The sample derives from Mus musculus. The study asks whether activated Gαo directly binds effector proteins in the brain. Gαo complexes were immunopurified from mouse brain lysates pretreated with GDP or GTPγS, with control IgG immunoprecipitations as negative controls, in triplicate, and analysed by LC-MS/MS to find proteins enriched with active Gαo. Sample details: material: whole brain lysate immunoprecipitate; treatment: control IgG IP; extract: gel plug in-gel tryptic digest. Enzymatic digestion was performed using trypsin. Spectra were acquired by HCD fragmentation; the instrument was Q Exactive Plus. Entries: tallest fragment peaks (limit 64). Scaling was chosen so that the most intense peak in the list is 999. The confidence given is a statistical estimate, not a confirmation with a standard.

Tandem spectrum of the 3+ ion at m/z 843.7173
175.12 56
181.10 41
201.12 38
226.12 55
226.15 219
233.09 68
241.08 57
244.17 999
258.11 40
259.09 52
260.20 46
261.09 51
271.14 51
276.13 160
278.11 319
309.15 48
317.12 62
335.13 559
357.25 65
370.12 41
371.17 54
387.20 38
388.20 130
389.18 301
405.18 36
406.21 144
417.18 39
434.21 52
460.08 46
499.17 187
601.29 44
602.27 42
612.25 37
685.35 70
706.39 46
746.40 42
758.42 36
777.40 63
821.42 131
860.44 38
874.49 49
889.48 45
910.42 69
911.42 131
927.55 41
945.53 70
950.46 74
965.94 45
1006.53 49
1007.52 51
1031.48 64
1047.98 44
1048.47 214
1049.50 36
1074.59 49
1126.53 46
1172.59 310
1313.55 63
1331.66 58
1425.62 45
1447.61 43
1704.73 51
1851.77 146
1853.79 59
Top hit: none found